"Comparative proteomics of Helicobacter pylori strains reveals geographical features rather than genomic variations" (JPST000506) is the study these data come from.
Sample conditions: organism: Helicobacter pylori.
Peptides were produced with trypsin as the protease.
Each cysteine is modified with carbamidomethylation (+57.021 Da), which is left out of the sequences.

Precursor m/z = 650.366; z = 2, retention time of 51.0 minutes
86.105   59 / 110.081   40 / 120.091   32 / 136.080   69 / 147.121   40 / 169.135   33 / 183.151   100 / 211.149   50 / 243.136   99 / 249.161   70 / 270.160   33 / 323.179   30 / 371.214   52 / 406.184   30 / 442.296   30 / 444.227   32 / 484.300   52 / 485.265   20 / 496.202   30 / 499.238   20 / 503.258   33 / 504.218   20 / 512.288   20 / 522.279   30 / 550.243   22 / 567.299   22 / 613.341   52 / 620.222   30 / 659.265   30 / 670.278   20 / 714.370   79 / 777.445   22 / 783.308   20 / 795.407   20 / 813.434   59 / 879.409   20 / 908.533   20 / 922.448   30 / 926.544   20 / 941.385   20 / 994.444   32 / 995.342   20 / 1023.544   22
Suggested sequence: YIPLVTEISHK, 50%; or YIPIVTEISHK, 50%
Precursor neutral mass: 1298.717 Da
Annotation (best match):
ion	m/z
a1	136.080
a2	249.161
y3	371.214
y4	484.300
y9++	512.288
y5	613.341
y6	714.370
y7-H2O	795.407
y7	813.434
y8-H2O	908.533
y8	926.544
y9	1023.544